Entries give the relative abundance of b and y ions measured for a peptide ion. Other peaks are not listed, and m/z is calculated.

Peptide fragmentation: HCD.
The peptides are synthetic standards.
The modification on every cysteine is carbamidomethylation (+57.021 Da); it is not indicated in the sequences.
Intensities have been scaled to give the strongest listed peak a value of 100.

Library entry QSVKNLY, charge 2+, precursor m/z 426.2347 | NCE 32
182.081	100 = y1
315.166	27 = b3
443.261	93 = b4
537.303	30 = y4
557.304	57 = b5
670.388	16 = b6

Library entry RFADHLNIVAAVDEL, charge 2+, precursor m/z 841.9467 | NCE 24
132.102	2 = y1
261.145	6 = y2
304.177	1 = b2
375.214	2 = b3
376.171	10 = y3
427.717	17 = b7++
475.240	8 = y4
484.259	31 = b8++
490.241	10 = b4
533.793	30 = b9++
546.277	8 = y5
569.312	69 = b10++
604.830	100 = b11++
617.314	10 = y6
627.300	4 = b5
654.365	29 = b12++
711.878	52 = b13++
716.383	7 = y7
740.384	9 = b6
776.399	49 = b14++
829.467	1 = y8
854.427	5 = b7
967.511	13 = b8
1066.579	20 = b9
1137.616	11 = b10
1208.653	9 = b11
1307.722	4 = b12

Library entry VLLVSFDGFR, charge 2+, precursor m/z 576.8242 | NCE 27
175.119	2 = y1
213.160	100 = b2
326.244	49 = b3
379.209	15 = y3
414.206	2 = y7++
425.312	6 = b4
470.748	5 = y8++
494.236	6 = y4
512.344	1 = b5
527.290	2 = y9++
641.304	16 = y5
728.336	99 = y6
827.405	65 = y7
940.489	73 = y8
1053.573	5 = y9

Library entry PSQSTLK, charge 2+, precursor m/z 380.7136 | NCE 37
147.113	100 = y1
185.092	12 = b2
260.197	27 = y2
313.151	11 = b3
361.245	15 = y3
400.183	4 = b4
448.277	23 = y4
576.335	5 = y5
663.367	32 = y6

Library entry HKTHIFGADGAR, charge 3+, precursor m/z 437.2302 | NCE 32
175.119	11 = y1
252.638	26 = b4++
266.161	8 = b2
303.178	47 = y3
309.180	36 = b5++
347.169	2 = y7++
367.209	7 = b3
382.714	7 = b6++
418.204	7 = y4
472.241	4 = y9++
489.242	10 = y5
504.268	18 = b4
546.263	84 = y6
586.812	4 = y11++
617.352	4 = b5
693.331	100 = y7
806.416	11 = y8

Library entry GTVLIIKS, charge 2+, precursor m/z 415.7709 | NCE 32
159.076	25 = b2
234.145	3 = y2
258.145	9 = b3
287.202	2 = y5++
336.736	1 = y6++
347.229	100 = y3
371.229	8 = b4
460.313	59 = y4
573.397	40 = y5
672.465	11 = y6

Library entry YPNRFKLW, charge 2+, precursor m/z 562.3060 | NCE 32
205.097	61 = y1
261.123	5 = b2
318.181	34 = y2
403.719	26 = b6++
460.261	88 = b7++
480.774	100 = y7++
531.267	11 = b4
593.345	2 = y4
678.336	7 = b5
749.446	3 = y5
806.431	77 = b6
863.489	28 = y6
919.515	37 = b7
960.541	48 = y7

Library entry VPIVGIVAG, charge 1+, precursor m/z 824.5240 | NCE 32
197.128	32 = b2
246.145	6 = y3
310.213	98 = b3
409.281	31 = b4
466.302	71 = b5
515.319	6 = y6
579.386	100 = b6
678.455	27 = b7
725.456	5 = y8
749.492	7 = b8